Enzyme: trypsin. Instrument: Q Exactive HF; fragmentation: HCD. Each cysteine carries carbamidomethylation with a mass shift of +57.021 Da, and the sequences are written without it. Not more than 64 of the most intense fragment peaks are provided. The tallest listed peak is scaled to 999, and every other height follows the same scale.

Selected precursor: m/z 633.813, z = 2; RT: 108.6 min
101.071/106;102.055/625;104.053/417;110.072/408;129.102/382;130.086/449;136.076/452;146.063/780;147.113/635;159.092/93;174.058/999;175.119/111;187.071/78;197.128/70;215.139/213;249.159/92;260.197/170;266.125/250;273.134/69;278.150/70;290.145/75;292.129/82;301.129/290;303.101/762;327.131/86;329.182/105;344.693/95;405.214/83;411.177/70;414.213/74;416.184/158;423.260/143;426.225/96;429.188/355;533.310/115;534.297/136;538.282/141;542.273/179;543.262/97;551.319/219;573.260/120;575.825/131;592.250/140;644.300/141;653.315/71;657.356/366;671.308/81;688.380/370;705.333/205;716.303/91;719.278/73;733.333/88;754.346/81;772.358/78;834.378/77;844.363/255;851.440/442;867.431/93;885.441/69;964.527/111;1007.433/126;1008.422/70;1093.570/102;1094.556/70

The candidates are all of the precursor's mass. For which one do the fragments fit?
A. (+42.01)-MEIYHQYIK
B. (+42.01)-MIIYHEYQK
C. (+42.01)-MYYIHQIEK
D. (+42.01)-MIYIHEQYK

Choose A, (+42.01)-MEIYHQYIK.

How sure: 0.99
Labelled peaks:
| m/z | ion |
|---|---|
| 147.11 | y1 |
| 260.20 | y2 |
| 423.26 | y3 |
| 551.32 | y4 |
| 688.38 | y5 |
| 344.69 | y5^2 |
| 851.44 | y6 |
| 426.23 | y6^2 |
| 964.53 | y7 |
| 1093.57 | y8 |
| 174.06 | b1 |
| 303.10 | b2 |
| 416.18 | b3 |
| 716.30 | b5 |
| 844.36 | b6 |
| 1007.43 | b7 |
| 129.10 | y1-18 |
| 130.09 | y1-17 |
| 533.31 | y4-18 |
| 534.30 | y4-17 |
| 538.28 | y8-18^2 |
| 146.06 | a1 |
| 266.13 | int. HQ |
| 273.13 | int. YH-28 |
| 292.13 | int. QY |
| 301.13 | int. YH |
| 405.21 | int. QYI |
| 414.21 | int. IYH |
| 429.19 | int. YHQ |
| 542.27 | int. IYHQ |
| 592.25 | int. YHQY |
| 101.07 | Q immonium |
| 102.06 | E immonium |
| 104.05 | M immonium |
| 110.07 | H immonium |
| 136.08 | Y immonium |